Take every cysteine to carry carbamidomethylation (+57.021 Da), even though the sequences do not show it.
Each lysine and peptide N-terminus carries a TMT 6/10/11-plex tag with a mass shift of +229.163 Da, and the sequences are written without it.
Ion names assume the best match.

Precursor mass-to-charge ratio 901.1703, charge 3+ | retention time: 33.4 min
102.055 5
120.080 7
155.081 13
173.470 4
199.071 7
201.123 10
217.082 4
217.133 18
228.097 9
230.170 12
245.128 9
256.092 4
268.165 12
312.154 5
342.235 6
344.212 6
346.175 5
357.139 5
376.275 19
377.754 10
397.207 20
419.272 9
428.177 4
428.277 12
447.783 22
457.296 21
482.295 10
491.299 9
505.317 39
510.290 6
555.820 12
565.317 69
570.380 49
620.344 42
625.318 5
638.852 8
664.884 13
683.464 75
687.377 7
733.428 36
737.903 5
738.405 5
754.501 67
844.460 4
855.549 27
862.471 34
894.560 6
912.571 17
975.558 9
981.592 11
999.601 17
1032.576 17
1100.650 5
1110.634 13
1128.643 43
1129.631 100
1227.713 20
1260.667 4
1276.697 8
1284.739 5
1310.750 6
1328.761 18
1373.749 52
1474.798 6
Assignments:
* 376.275 = y1
* 505.317 = y2
* 620.344 = y3
* 733.428 = y4
* 862.471 = y5
* 975.558 = y6
* 1032.576 = y7
* 1129.631 = y8
* 565.317 = y8²⁺
* 1276.697 = y9
* 638.852 = y9²⁺
* 1373.749 = y10
* 687.377 = y10²⁺
* 1474.798 = y11
* 737.903 = y11²⁺
* 344.212 = b1
* 457.296 = b2
* 570.380 = b3
* 683.464 = b4
* 754.501 = b5
* 855.549 = b6
* 912.571 = b7
* 999.601 = b8
* 1128.643 = b9
* 1227.713 = b10
* 1328.761 = b11
* 844.460 = y5-H2O
* 894.560 = b7-H2O
* 981.592 = b8-H2O
* 1110.634 = b9-H2O
* 1310.750 = b11-H2O
* 1100.650 = a9
* 155.081 = int(PG)
* 199.071 = int(SE-H2O)
* 201.123 = int(VT)
* 217.082 = int(SE)
* 217.133 = int(PF-CO)
* 245.128 = int(PF)
* 268.165 = int(PGL)
* 346.175 = int(TPF)
* 397.207 = int(PGLE)
* 510.290 = int(PGLEI)
* 625.318 = int(PGLEID)
* 102.055 = imm(E)
* 120.080 = imm(F)
* 230.170 = cleaved tag
* 738.405 = y11²⁺ isotope
Best candidate: NILIATGSEVTPFPGLEIDEK
Reliability: 99%
Competing matches: -
Formula: C117[13C]8H203N25[15N]2O38; Monoisotopic mass: 2700.4991 Da; Intensity explained: 87%; Backbone bonds with an ion: 20 of 20; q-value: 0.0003; Source protein: Dihydrolipoamide dehydrogenase (CTHT_0048590, G0SB20); Residues whose order the peaks leave open: none

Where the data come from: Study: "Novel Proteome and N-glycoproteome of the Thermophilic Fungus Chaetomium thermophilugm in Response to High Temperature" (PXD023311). Species: Thermochaetoides thermophila. Sample details: strain: CGMCC 3.17990; material: mycelium; medium: CCM medium; time: 3 days growth; temperature: 30, 50 and 55 °C mixed in one TMT set; fraction: 1. The peptides come from proteins digested with trypsin. Instrument and fragmentation method: Q Exactive Plus, HCD.